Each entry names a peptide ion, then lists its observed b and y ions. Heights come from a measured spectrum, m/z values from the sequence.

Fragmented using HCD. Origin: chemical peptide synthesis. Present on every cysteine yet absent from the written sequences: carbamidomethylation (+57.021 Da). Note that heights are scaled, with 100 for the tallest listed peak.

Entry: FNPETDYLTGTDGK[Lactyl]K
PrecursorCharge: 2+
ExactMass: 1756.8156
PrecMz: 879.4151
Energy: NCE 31
peakList:
  147.1128: 33  # y1
  262.1186: 58  # b2
  347.2289: 10  # y2
  359.1714: 7  # b3
  404.2504: 44  # y3
  519.2773: 16  # y4
  589.2617: 7  # b5
  620.3250: 11  # y5
  635.8117: 1  # y11^2
  677.3464: 66  # y6
  700.3330: 1  # y12^2
  748.8594: 100  # y13^2
  778.3941: 94  # y7
  867.3519: 3  # b7
  891.4782: 52  # y8
  980.4360: 1  # b8
  1054.5415: 49  # y9
  1081.4836: 1  # b9
  1169.5685: 31  # y10
  1270.6161: 56  # y11
  1399.6587: 15  # y12
  1496.7115: 42  # y13
  1610.7544: 1  # y14

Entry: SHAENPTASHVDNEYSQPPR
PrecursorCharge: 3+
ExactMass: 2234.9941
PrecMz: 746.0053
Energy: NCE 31
peakList:
  175.1190: 71  # y1
  225.0982: 100  # b2
  272.1717: 50  # y2
  296.1353: 35  # b3
  318.6404: 1  # b6^2
  369.2245: 23  # y3
  404.6828: 2  # b8^2
  425.1779: 17  # b4
  448.1989: 1  # b9^2
  497.2831: 4  # y4
  516.7283: 13  # b10^2
  539.2208: 11  # b5
  566.2625: 8  # b11^2
  584.3151: 7  # y5
  623.7760: 16  # b12^2
  636.2736: 2  # b6
  671.3127: 4  # y11^2
  680.7974: 1  # b13^2
  714.8287: 15  # y12^2
  737.3213: 24  # b7
  747.3784: 15  # y6
  750.3473: 1  # y13^2
  808.3584: 10  # b8
  826.8504: 1  # b15^2
  849.3975: 17  # y15^2
  870.3665: 3  # b16^2
  876.4210: 7  # y7
  895.3904: 15  # b9
  906.4190: 13  # y16^2
  934.3957: 1  # b17^2
  970.9403: 7  # y17^2
  990.4639: 12  # y8
  1006.4589: 17  # y18^2
  1031.4485: 3  # b19^2
  1032.4493: 1  # b10
  1105.4908: 27  # y9
  1204.5593: 15  # y10
  1246.5447: 3  # b12
  1341.6182: 3  # y11
  1428.6503: 5  # y12
  1499.6874: 2  # y13
  1697.7878: 2  # y15

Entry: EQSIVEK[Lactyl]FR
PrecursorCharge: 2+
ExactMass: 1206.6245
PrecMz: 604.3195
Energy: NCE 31
peakList:
  175.1190: 15  # y1
  258.1085: 21  # b2
  322.1874: 13  # y2
  345.1405: 19  # b3
  375.7109: 2  # y5^2
  443.7295: 1  # b7^2
  458.2245: 4  # b4
  522.3035: 24  # y3
  557.2930: 1  # b5
  651.3461: 68  # y4
  686.3356: 1  # b6
  750.4145: 100  # y5
  863.4985: 19  # y6
  950.5306: 59  # y7
  1078.5891: 1  # y8

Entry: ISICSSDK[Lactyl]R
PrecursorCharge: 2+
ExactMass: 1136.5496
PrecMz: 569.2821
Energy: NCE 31
peakList:
  175.1190: 53  # y1
  201.1234: 58  # b2
  314.2074: 6  # b3
  375.2350: 56  # y2
  469.2240: 1  # y7^2
  490.2620: 15  # y3
  561.2701: 1  # b5
  577.2940: 26  # y4
  648.3021: 1  # b6
  664.3260: 100  # y5

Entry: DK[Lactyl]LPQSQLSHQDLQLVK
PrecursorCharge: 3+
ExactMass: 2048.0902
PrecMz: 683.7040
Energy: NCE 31
peakList:
  147.1128: 15  # y1
  246.1812: 8  # y2
  316.1503: 100  # b2
  359.2653: 7  # y3
  371.1925: 2  # b6^2
  422.2504: 1  # y7^2
  429.2344: 25  # b3
  487.3239: 2  # y4
  490.7798: 6  # y8^2
  534.2958: 4  # y9^2
  535.2798: 2  # b9^2
  590.8379: 3  # y10^2
  600.4079: 5  # y5
  667.8386: 2  # b11^2
  698.3832: 10  # y12^2
  715.4349: 3  # y6
  762.4125: 3  # y13^2
  810.9388: 65  # y14^2
  843.4935: 3  # y7
  867.4809: 20  # y15^2
  869.4363: 1  # b7
  980.5524: 4  # y8
  1067.5844: 10  # y9
  1069.5524: 1  # b9
  1180.6685: 7  # y10
  1308.7271: 1  # y11
  1395.7590: 4  # y12
  1523.8176: 2  # y13

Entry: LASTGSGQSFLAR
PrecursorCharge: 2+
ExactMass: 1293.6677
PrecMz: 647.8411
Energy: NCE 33
peakList:
  175.1190: 58  # y1
  185.1284: 52  # b2
  246.1561: 24  # y2
  272.1605: 12  # b3
  359.2401: 11  # y3
  506.3085: 15  # y4
  512.2645: 5  # y10^2
  593.3406: 27  # y5
  721.3992: 13  # y6
  778.4206: 58  # y7
  865.4526: 55  # y8
  922.4741: 100  # y9
  1023.5218: 44  # y10
  1110.5538: 77  # y11
  1181.5909: 27  # y12

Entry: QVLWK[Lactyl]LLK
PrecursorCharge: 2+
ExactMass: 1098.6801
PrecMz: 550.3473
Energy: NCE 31
peakList:
  147.1128: 61  # y1
  228.1343: 32  # b2
  260.1969: 47  # y2
  341.2183: 9  # b3
  373.2809: 35  # y3
  380.2418: 32  # y5^2
  436.7838: 18  # y6^2
  527.2977: 3  # b4
  573.3970: 81  # y4
  727.4138: 3  # b5
  759.4763: 100  # y5
  840.4978: 2  # b6
  872.5604: 91  # y6
  971.6288: 9  # y7

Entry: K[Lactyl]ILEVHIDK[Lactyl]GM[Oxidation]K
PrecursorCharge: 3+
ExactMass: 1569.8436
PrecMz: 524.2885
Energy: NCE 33
peakList:
  147.1128: 38  # y1
  294.1482: 7  # y2
  314.2074: 34  # b2
  351.1697: 15  # y3
  396.7343: 10  # b6^2
  427.2915: 17  # b3
  458.7315: 53  # y7^2
  508.2657: 49  # y8^2
  551.2858: 18  # y4
  556.3341: 11  # b4
  572.7870: 17  # y9^2
  629.3290: 100  # y10^2
  639.3586: 4  # b10^2
  666.3127: 37  # y5
  685.8710: 22  # y11^2
  779.3968: 48  # y6
  916.4557: 35  # y7
  1015.5241: 12  # y8
  1144.5667: 6  # y9

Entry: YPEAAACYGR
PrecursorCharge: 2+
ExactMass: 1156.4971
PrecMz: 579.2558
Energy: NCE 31
peakList:
  175.1190: 100  # y1
  232.1404: 4  # y2
  261.1234: 10  # b2
  313.6394: 2  # y5^2
  390.1660: 2  # b3
  395.2037: 7  # y3
  461.2031: 6  # b4
  497.7242: 33  # y9^2
  532.2402: 1  # b5
  555.2344: 3  # y4
  626.2715: 11  # y5
  697.3086: 9  # y6
  768.3458: 20  # y7
  897.3883: 17  # y8
  926.3713: 1  # b8
  994.4411: 8  # y9

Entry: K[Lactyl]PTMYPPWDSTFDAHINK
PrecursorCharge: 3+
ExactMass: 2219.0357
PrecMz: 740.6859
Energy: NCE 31
peakList:
  147.1128: 88  # y1
  261.1557: 70  # y2
  291.6715: 9  # y5^2
  298.1761: 60  # b2
  347.1674: 45  # b5^2
  349.1850: 17  # y6^2
  395.6938: 52  # b6^2
  399.2238: 16  # b3
  422.7192: 11  # y7^2
  444.2202: 24  # b7^2
  511.2987: 24  # y4
  530.2643: 44  # b4
  537.2599: 4  # b8^2
  582.3358: 42  # y5
  693.3276: 100  # b5
  697.3628: 35  # y6
  762.3474: 2  # b12^2
  764.3650: 9  # y13^2
  790.3804: 19  # b6
  844.4312: 36  # y7
  845.8966: 14  # y14^2
  945.4789: 25  # y8
  1032.5109: 58  # y9
  1073.5125: 2  # b8
  1147.5378: 5  # y10
  1188.5394: 5  # b9
  1333.6172: 8  # y11
  1430.6699: 14  # y12

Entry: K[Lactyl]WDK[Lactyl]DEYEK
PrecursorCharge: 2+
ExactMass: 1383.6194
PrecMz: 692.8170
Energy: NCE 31
peakList:
  147.1128: 100  # y1
  276.1554: 25  # y2
  342.1478: 1  # y5^2
  439.2187: 30  # y3
  502.2296: 21  # b3
  568.2613: 36  # y4
  683.2883: 17  # y5
  817.3727: 11  # b5
  883.4044: 17  # y6
  946.4152: 4  # b6
  998.4313: 28  # y7
  1184.5106: 18  # y8

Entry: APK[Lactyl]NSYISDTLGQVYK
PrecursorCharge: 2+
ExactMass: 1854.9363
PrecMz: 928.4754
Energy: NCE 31
peakList:
  147.1128: 33  # y1
  169.0972: 20  # b2
  310.1761: 28  # y2
  369.2133: 100  # b3
  409.2445: 21  # y3
  462.2453: 5  # y8^2
  483.2562: 30  # b4
  562.3033: 2  # y10^2
  570.2882: 12  # b5
  594.3246: 40  # y5
  631.8168: 4  # b11^2
  660.3275: 5  # b12^2
  707.4086: 9  # y6
  724.3568: 6  # b13^2
  733.3515: 16  # b6
  744.3724: 2  # y13^2
  808.4564: 14  # y7
  892.9569: 44  # y15^2
  923.4833: 10  # y8
  1010.5153: 22  # y9
  1048.4945: 8  # b9
  1123.5994: 12  # y10
  1149.5422: 2  # b10
  1262.6263: 2  # b11
  1286.6627: 8  # y11
  1373.6947: 12  # y12
  1487.7377: 10  # y13

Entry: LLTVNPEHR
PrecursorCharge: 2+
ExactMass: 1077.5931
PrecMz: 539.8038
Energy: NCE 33
peakList:
  175.1190: 19  # y1
  227.1754: 30  # b2
  312.1779: 19  # y2
  326.6617: 5  # y5^2
  328.2231: 17  # b3
  426.7198: 9  # y7^2
  538.2732: 56  # y4
  652.3162: 60  # y5
  751.3846: 36  # y6
  852.4323: 100  # y7
  965.5163: 12  # y8